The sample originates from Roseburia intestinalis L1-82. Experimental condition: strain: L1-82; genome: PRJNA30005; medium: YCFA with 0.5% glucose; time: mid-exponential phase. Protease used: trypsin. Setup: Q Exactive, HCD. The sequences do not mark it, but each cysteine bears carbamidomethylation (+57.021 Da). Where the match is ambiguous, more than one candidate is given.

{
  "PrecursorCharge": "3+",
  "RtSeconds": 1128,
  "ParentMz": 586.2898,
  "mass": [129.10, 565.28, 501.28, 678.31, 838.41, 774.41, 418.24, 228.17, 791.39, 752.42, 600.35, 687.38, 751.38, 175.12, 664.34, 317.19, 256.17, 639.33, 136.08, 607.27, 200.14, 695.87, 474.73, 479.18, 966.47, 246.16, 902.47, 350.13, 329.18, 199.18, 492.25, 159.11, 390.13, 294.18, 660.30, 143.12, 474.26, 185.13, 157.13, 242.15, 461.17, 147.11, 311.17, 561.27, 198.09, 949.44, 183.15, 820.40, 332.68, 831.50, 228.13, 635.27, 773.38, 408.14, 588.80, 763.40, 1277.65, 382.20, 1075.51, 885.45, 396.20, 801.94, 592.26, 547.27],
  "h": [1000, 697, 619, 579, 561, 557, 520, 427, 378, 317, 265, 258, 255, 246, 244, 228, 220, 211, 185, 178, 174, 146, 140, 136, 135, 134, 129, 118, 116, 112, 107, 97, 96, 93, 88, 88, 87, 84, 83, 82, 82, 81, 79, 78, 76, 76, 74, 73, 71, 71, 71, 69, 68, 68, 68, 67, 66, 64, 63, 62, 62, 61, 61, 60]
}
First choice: AKEYDALQSSVM[+15.9949]TAAR
ID confidence: near certain, 99%
Calculated monoisotopic mass: 1755.8461 Da | Cleavages seen: 14 of 15 | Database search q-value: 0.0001 | Measured neutral mass: 1755.848 Da | Order taken from the database: A1-K2
Assignments: y1 (175.12), y2 (246.16), y3 (317.19), y4 (418.24), y5 (565.28), y6 (664.34), y6++ (332.68), y7 (751.38), y8 (838.41), y9 (966.47), b2 (200.14), b3 (329.18), b4 (492.25), b5 (607.27), b6 (678.31), b7 (791.39), b7++ (396.20), y5-CH4SO (501.28), y6-CH4SO (600.35), y7-CH4SO (687.38), y8-CH4SO (774.41), y8-H2O (820.40), y9-CH4SO (902.47), y9-NH3 (949.44), y9-H2O++ (474.73), b3-H2O (311.17), b6-H2O (660.30), b7-H2O (773.38), b10-H2O (1075.51), a7 (763.40), int. AL-CO (157.13), int. AL (185.13), int. LQ (242.15), int. YDA (350.13), int. EYD-H2O (390.13), int. EYD (408.14), int. EYDA (479.18), immonium Y (136.08)